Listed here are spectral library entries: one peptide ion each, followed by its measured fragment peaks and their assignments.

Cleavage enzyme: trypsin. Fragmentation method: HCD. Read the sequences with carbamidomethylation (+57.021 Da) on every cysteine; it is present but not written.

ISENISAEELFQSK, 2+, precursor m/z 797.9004
155.118: 0.04
159.077: 0.04 internal SA
159.092: 0.08
173.128: 0.13 a2
183.112: 0.19 b2-H2O
188.070: 0.14
199.071: 0.10 internal SE-H2O
200.140: 0.16 internal NI-CO
201.123: 0.21 b2
205.097: 0.10
216.097: 0.04 internal QS
217.082: 0.14 internal SE
226.082: 0.10 internal EN-H2O
228.134: 0.11 internal NI
234.144: 0.21 y2
244.091: 0.18 internal EN
259.092: 0.07 internal EE
262.117: 0.15
269.186: 0.04
276.134: 0.06 internal FQ
279.098: 0.09
288.121: 0.04
312.155: 0.19 b3-H2O
313.115: 0.06 internal SEN-H2O
330.168: 0.05 b3
331.124: 0.37 internal SEN
339.169: 0.06
344.194: 0.13 y3-H2O
345.177: 0.13 y3-NH3
348.119: 0.07
362.204: 0.21 y3
366.127: 0.04
372.180: 0.07
381.176: 0.07
391.160: 0.07
399.187: 0.08
409.169: 0.05
416.213: 0.11 a4
417.161: 0.09 internal SAEE
426.196: 0.07 b4-H2O
427.182: 0.07 b4-NH3
444.209: 0.36 b4
445.205: 0.04
509.272: 0.39 y4
512.275: 0.14
529.296: 0.13 a5
530.249: 0.11
557.291: 0.11 b5
622.356: 0.19 y5
677.315: 0.08
751.398: 0.22 y6
780.358: 0.05
862.434: 0.04 y7-H2O
880.436: 0.16 y7
951.477: 0.29 y8
1020.499: 0.09 y9-H2O
1038.507: 1.00 y9
1051.423: 0.04
1151.583: 0.14 y10
1265.629: 0.14 y11
1266.654: 0.05
1394.684: 0.05 y12
1481.699: 0.05 y13
1482.711: 0.07 y13+i
Reliability: 99%